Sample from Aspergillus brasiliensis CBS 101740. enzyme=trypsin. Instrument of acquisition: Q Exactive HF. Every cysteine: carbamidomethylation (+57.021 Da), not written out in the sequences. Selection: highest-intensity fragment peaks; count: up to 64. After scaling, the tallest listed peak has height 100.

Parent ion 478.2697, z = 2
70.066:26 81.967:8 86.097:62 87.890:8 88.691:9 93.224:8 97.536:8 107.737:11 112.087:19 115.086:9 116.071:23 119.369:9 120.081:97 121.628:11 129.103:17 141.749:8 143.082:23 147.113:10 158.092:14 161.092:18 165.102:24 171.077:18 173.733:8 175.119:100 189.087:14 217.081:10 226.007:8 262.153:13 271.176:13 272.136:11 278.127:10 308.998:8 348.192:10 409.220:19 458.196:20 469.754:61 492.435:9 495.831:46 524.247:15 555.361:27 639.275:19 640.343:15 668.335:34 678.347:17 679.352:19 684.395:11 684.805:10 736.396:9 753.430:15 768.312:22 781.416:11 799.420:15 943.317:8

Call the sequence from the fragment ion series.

Precursor neutral mass is 954.525 Da (m/z 478.2697, charge state 2+).

y series, C-terminal end first, starting from the mass of water plus a proton (19.018):
y1 175.119: +156.101 = R
y? 555.361: +380.242 = a gap, left open
y? 684.395: +129.034 = E
y? 799.420: +115.025 = D
What remains between the final y ion and the whole peptide (MH+)? 156.11 = R

b series, read from the N-terminus, beginning at a proton (1.007):
b2 272.136: +271.129 = a gap, perhaps D + R
b? 458.196: +186.060 = a gap, perhaps W, or A + D, or E + G
b? 668.335: +210.139 = a gap, perhaps L/I + P
b? 781.416: +113.081 = L/I
Difference between MH+ less water and the last b ion: 156.11 = R

Joining the ladders at b 458.196 and y 555.361: 57.02 = G

These steps get as far as RDEG{210.139}LR, leaving the gaps open. Each L may be isoleucine.

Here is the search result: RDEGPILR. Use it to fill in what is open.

210.139 = PI (calculated 210.137)
The whole peptide comes to 954.525 Da, against 954.525 measured.

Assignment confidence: 99%
Explained peaks: 70.066 = Imm-P; 86.097 = Imm-L/I; 112.087 = Imm-R-NH3; 158.092 = y1-NH3; 175.119 = y1; 271.176 = y2-NH3; 272.136 = b2; 278.127 = b5 2+; 458.196 = b4; 469.754 = prec-NH3 2+; 555.361 = y5; 668.335 = b6; 684.395 = y6; 781.416 = b7; 799.420 = y7